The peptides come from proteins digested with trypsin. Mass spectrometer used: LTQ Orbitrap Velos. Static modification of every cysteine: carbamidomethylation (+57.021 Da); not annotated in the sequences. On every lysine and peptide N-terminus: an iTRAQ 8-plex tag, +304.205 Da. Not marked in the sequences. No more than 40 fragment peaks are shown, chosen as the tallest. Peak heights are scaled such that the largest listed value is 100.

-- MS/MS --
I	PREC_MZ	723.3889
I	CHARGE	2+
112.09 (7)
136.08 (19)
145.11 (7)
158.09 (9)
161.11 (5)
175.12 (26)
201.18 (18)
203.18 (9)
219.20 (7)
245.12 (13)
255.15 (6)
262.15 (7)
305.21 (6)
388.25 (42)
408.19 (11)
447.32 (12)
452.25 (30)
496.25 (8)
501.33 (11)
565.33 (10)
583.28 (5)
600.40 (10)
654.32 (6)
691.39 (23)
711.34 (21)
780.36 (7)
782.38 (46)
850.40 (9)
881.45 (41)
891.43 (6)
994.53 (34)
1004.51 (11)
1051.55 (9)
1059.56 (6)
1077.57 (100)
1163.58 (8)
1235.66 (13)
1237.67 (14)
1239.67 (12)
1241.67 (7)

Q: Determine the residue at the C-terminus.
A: The residue is arginine (R).

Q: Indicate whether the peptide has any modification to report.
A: Yes, this peptide has oxidation on M1.

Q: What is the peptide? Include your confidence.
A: M[Oxidation]IVAGASAYSR
Estimated probability: 99%

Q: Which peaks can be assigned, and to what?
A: y1 at 175.12, y2 at 262.15, y4 at 496.25, y5 at 583.28, y6 at 654.32, y7 at 711.34, y8 at 782.38, y9 at 881.45, y10 at 994.53, b1 at 452.25, b2 at 565.33, y1-NH3 at 158.09, y2-NH3 at 245.12, y3-NH3 at 408.19, b2-CH4SO at 501.33, precursor-CH4SO^2+ at 691.39, Imm-R-NH3 at 112.09, Imm-Y at 136.08

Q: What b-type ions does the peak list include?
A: b1 and b2.

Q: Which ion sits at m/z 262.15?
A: The ion at m/z 262.15 is y2, corresponding to the last 2 residues (SR), charge 1+.

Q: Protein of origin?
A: Serine hydroxymethyltransferase (PTTT1_LOCUS3759, A0A8J9SY72), residues 71 to 81.

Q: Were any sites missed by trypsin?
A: Missed sites: 0.